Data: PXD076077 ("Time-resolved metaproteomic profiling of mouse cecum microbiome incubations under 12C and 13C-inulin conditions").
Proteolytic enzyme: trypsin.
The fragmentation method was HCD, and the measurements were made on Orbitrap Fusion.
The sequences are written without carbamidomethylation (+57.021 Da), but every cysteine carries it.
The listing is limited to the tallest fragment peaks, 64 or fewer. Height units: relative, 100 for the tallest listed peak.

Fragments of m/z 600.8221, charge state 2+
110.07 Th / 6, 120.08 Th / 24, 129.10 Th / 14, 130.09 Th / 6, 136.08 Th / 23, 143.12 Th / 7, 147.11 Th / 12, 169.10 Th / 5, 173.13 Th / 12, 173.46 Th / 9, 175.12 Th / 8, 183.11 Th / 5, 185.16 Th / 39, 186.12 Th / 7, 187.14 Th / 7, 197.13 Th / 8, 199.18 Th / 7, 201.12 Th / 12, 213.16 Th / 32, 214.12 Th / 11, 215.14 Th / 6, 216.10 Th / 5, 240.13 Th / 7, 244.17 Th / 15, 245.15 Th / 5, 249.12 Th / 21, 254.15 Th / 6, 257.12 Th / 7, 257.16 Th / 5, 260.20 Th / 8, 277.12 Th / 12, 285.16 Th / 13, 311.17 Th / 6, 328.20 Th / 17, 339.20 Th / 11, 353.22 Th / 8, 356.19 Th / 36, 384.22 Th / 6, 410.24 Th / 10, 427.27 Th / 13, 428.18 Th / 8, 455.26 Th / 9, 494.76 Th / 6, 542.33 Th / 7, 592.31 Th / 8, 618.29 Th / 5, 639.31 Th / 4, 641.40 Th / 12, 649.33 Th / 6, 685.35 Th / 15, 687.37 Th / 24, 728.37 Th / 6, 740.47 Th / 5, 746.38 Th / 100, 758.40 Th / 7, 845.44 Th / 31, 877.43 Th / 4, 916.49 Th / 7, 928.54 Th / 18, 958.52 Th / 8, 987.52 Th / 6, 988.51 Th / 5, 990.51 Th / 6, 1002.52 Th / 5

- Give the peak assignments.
  147.11 y1+ +K
592.31 y6+
649.33 y7+ +G
746.38 y8+ +P
916.49 y10+ +AV
987.52 y11+ +A
214.12 b3+ +GGV
285.16 b4+ +A
356.19 b5+ +A
455.26 b6+ +V
129.10 y1-H2O+
130.09 y1-NH3+
728.37 y8-H2O+
186.12 a3+
257.16 a4+
328.20 a5+
427.27 a6+
254.15 internal-VPG
339.20 internal-AAVP
120.08 F immonium

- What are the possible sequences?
  GGVAAVPGPFGSGK, probability 0.99

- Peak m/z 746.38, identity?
  The m/z 746.38 peak is y8+, meaning the last 8 residues (PGPFGSGK), charge 1+.

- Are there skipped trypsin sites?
  None.

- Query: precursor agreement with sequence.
  That is an error of -0.2 ppm, since the calculated m/z is 600.8222.

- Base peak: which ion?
  m/z 746.38 = y8+; the last 8 residues (PGPFGSGK), charge 1+.